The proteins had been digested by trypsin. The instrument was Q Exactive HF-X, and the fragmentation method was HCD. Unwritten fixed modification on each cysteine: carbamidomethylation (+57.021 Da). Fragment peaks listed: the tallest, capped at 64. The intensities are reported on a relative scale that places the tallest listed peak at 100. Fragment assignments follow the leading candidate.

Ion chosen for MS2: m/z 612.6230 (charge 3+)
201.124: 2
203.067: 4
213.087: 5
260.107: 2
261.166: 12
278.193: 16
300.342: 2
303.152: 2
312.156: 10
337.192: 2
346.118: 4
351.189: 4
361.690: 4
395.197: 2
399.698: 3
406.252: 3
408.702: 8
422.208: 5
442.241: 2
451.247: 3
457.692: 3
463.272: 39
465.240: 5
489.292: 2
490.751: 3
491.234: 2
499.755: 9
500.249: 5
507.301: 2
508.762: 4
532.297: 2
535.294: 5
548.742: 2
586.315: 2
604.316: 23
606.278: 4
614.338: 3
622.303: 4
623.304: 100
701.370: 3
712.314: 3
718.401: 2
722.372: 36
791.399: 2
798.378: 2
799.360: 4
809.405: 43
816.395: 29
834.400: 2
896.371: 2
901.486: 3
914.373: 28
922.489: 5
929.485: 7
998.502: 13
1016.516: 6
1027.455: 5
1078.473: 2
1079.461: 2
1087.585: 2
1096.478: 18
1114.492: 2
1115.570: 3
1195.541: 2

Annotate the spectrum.
ion	m/z
y2	278.193
y3	406.252
y4	463.272
y5	623.304
y5 2+	312.156
y6	722.372
y6 2+	361.690
y7	809.405
y8	922.489
b2	203.067
b4	422.208
b5	535.294
b8	914.373
b8 2+	457.692
b9	1027.455
b10	1114.492
y2-NH3	261.166
y5-NH3	606.278
y7-H2O	791.399
b6-H3PO4	604.316
b7-H3PO4	701.370
b7-H3PO4 2+	351.189
b8-H3PO4	816.395
b8-H3PO4 2+	408.702
b9-H3PO4	929.485
b9-H3PO4 2+	465.240
b10-H3PO4	1016.516
b10-H2O	1096.478
b10-H3PO4 2+	508.762
b10-H2O 2+	548.742
b11-H2O	1195.541
a5	507.301
internal-LS	201.124
internal-PD	213.087
internal-VC	260.107
internal-CGQ	346.118

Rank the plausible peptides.
DSGR[+6.0201]LS[+79.9663]PDLSVCGQPR[+6.0201]
Conf.: very high